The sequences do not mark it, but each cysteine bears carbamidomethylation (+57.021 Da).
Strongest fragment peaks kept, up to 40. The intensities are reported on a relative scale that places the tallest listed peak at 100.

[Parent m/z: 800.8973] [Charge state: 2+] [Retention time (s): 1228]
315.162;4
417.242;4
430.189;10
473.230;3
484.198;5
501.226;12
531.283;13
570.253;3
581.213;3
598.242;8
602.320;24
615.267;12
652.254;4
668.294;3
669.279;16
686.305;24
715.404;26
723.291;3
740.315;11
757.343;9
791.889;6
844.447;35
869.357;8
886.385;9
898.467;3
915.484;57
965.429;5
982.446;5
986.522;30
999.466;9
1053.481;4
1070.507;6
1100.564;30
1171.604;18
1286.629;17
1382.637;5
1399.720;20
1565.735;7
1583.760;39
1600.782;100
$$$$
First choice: SNLDANAAELANAQAK - 99%
Modifications: none; Elemental formula: C65H109N21O26; Cleavages seen: 11 of 15; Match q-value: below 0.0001; Organism: Periconia digitata
Fragment matches:
417.242 y(4)
531.283 y(5)
602.320 y(6)
715.404 y(7)
844.447 y(8)
915.484 y(9)
986.522 y(10)
1100.564 y(11)
1171.604 y(12)
1286.629 y(13)
1399.720 y(14)
315.162 b(3)
430.189 b(4)
501.226 b(5)
615.267 b(6)
686.305 b(7)
757.343 b(8)
886.385 b(9)
999.466 b(10)
1070.507 b(11)
898.467 y(9)-NH3
484.198 b(5)-NH3
598.242 b(6)-NH3
668.294 b(7)-H2O
669.279 b(7)-NH3
740.315 b(8)-NH3
869.357 b(9)-NH3
982.446 b(10)-NH3
1053.481 b(11)-NH3
473.230 a(5)
791.889 precursor-H2O++
1600.782 precursor

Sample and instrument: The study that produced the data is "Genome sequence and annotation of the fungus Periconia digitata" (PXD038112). In terms of species, the sample is from Periconia digitata. Conditions of this sample: strain: Y3 (CNCM I-4278); material: mycelium. The sample was digested using trypsin. Acquisition was done on timsTOF Pro.